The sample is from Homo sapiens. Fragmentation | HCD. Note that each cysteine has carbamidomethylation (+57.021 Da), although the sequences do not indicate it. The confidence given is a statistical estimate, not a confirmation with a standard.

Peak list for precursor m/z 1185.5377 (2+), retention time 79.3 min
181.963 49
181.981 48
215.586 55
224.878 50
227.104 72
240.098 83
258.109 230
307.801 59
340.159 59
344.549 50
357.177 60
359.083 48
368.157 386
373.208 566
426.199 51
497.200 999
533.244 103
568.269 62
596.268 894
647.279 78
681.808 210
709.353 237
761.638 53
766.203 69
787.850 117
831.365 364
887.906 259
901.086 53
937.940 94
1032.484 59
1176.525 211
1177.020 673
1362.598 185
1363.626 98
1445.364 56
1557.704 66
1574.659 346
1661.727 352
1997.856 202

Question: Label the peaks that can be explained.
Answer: 373.208 (y3 +PEK), 533.244 (y4 +C), 647.279 (y5 +N), 1362.598 (y11), 681.808 (y11++), 787.850 (y13++ +PD), 1661.727 (y14 +S), 831.365 (y14++), 887.906 (y15++ +I), 240.098 (b2 +[Gln->pyro-Glu]-QQ), 368.157 (b3 +Q), 497.200 (b4 +E), 596.268 (b5 +V), 709.353 (b6 +I), 1997.856 (b17), 340.159 (a3), 568.269 (a5), 1176.525 (parent-H2O++), 1177.020 (parent-NH3++), 227.104 (int. PE), 258.109 (int. QE), 357.177 (int. QEV)

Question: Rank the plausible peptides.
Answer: [Gln->pyro-Glu]-QQQEVISPDTTERNNNCPEK (confidence 99%)

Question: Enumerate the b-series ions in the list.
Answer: b2, b3, b4, b5, b6 and b17.

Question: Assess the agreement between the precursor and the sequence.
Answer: The m/z calculates to 1185.5350, so the error is +2.3 ppm.

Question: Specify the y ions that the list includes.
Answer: y3, y4, y5, y11, y13, y14 and y15.

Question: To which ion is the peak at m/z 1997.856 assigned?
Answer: m/z: 1997.856 | Ion: b17 | Description: the first 17 residues (QQQEVISPDTTERNNNC), charge 1+